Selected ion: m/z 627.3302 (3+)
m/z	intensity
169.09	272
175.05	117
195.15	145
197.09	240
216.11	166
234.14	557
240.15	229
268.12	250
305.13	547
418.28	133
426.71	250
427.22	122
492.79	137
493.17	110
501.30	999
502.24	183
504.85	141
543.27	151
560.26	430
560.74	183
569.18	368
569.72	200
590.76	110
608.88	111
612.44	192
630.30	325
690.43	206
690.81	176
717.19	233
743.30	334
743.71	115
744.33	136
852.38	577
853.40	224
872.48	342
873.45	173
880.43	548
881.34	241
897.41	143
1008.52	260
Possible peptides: {"LEQNLSGEEHLQELLK": "90%"}
Formula: C81H134N22O29 | Theoretical neutral mass: 1878.9687 Da | Intensity explained: 23% | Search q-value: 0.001 | Stretches of unproven order: L1-E9, Q12-K16
Assignments: 427.22 is b8-H2O^2+ | 560.26 is b10-H2O^2+ | 569.18 is b10^2+ | 630.30 is y5 | 743.30 is y6 | 880.43 is y7 | 881.34 is y7 M+1

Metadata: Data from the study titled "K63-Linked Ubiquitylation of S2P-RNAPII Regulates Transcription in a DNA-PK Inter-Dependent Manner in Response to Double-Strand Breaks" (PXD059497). Biological source: Homo sapiens. Experimental condition: strain: U2OS; material: cell lysate immunoprecipitate; treatment: untreated control; antibody: control IgG; extract: immunoprecipitation, on-bead digestion. The proteins had been digested by trypsin. The instrument in this experiment was Orbitrap Fusion Lumos; ions were fragmented by HCD. Fragment tolerance: 0.5 m/z.